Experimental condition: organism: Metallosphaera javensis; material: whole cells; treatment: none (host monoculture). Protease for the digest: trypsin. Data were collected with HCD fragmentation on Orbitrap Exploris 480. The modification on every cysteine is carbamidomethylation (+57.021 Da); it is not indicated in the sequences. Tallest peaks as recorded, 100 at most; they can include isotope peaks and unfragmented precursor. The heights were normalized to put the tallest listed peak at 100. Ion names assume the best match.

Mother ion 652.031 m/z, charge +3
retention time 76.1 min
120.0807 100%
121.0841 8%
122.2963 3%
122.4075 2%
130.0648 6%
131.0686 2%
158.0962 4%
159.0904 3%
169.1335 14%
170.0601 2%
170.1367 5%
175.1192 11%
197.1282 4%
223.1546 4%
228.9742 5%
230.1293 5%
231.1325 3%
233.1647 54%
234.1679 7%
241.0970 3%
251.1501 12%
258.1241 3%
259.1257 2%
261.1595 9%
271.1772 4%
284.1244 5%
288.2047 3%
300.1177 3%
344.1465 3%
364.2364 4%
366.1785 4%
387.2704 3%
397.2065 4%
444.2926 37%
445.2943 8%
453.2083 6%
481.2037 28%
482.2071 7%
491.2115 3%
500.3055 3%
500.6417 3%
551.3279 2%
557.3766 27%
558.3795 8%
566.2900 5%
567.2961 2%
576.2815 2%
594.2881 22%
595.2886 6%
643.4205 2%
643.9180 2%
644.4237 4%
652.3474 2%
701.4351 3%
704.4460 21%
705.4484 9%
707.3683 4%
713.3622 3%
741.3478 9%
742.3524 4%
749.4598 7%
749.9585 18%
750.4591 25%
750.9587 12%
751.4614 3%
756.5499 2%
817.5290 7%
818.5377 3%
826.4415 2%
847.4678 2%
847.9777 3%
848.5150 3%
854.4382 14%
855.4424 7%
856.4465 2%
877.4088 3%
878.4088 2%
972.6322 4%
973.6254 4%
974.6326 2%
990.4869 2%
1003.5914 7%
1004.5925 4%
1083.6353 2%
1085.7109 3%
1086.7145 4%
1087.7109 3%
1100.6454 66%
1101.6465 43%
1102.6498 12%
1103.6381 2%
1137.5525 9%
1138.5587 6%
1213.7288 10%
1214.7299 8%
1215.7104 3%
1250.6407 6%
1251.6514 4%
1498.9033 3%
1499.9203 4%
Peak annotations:
120.0807: immonium F
121.0841: immonium F M+1
175.1192: y1
223.1546: int(IH-CO)
233.1647: a2
234.1679: a2 M+1
251.1501: int(IH)
261.1595: b2
271.1772: y2-NH3
284.1244: int(PGE)
288.2047: y2
344.1465: int(IDD)
364.2364: int(IHL)
366.1785: int(DIH)
387.2704: y3
397.2065: int(LPGE)
444.2926: y4
445.2943: y4 M+1
481.2037: int(DDIH)
482.2071: int(DDIH) M+1
491.2115: b4
557.3766: y5
558.3795: y5 M+1
704.4460: y6
705.4484: y6 M+1
713.3622: a6
741.3478: b6
742.3524: b6 M+1
817.5290: y7
818.5377: y7 M+1
826.4415: a7
847.4678: y15^2
854.4382: b7
855.4424: b7 M+1
856.4465: b7 M+2
1003.5914: y9
1004.5925: y9 M+1
1100.6454: y10
1101.6465: y10 M+1
1102.6498: y10 M+2
1137.5525: b10
1138.5587: b10 M+1
1213.7288: y11
1214.7299: y11 M+1
1250.6407: b11
1251.6514: b11 M+1
Ranking:
1. FIDDIHLPGELFLGVIR: secure
Modifications: none
Elemental formula: C93H144N22O24
Calculated monoisotopic mass: 1953.0724 Da
Backbone bonds with an ion: 12 of 16
Observed mass: 1953.071 Da